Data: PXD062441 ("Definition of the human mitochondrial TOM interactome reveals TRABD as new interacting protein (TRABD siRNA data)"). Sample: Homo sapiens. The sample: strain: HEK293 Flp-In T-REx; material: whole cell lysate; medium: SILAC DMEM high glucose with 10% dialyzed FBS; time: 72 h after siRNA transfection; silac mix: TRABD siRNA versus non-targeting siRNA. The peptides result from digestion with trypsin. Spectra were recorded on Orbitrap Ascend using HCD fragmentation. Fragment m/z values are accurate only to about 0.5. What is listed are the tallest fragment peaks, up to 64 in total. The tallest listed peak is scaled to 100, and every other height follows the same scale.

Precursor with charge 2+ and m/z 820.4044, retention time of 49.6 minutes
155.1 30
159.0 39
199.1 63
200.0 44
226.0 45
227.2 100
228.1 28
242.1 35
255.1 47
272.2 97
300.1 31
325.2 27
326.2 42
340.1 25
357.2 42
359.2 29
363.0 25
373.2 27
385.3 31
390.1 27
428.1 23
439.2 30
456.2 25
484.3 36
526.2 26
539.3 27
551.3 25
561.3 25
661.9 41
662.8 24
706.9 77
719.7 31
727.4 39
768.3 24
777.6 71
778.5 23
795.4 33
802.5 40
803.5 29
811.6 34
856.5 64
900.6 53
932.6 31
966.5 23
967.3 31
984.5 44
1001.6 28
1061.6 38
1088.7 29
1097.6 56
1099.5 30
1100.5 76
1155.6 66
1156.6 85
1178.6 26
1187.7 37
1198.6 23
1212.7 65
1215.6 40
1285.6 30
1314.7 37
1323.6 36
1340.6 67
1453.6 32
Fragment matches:
155.1 → y1
484.3 → y4
727.4 → y6
856.5 → y7
984.5 → y8
1097.6 → y9
1212.7 → y10
1340.6 → y11
1453.6 → y12
300.1 → b2
1156.6 → b9
1285.6 → b10
966.5 → y8-18
526.2 → b4-17
272.2 → a2
811.6 → p-18(2+)
Likeliest peptide: WLQDLQEENESLK[Label:13C(6)15N(2)]
Conf.: confident
Precursor error: -2.3 ppm
Bond coverage: 10 of 12
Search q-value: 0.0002
Species: Homo sapiens
Precursor neutral mass: 1638.794 Da
Order not fixed by the main ion series: E8-N9, S11-L12